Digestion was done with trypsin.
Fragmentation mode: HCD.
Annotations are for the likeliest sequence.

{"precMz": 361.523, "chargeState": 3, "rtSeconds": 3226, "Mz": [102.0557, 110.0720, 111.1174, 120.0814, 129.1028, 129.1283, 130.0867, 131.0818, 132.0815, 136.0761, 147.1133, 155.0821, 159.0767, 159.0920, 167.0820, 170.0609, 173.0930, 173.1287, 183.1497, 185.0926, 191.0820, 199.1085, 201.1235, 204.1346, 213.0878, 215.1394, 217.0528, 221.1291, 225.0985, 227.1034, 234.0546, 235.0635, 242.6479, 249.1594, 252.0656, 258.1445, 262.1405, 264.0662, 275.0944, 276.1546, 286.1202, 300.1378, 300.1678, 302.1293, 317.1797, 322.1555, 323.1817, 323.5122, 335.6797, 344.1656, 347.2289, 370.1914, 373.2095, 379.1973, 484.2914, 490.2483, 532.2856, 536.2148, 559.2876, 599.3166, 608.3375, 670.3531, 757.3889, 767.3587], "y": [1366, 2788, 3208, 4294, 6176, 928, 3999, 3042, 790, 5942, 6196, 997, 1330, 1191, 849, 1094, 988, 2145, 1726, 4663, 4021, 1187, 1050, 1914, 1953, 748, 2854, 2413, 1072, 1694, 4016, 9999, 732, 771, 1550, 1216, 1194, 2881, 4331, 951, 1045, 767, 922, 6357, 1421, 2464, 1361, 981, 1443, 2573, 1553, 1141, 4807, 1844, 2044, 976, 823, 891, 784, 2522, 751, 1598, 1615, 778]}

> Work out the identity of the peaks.
110.0720 (imm. H), 129.1028 (y1-H2O), 130.0867 (y1-NH3), 147.1133 (y1), 185.0926 (a2), 213.0878 (b2), 242.6479 (y4²⁺), 323.1817 (y9³⁺), 335.6797 (y6²⁺), 347.2289 (y3), 370.1914 (y7-H2O²⁺), 379.1973 (y7²⁺), 484.2914 (y4), 599.3166 (y5), 670.3531 (y6), 757.3889 (y7)

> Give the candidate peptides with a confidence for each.
DPLSAN(+0.98)HSLK, probability 0.99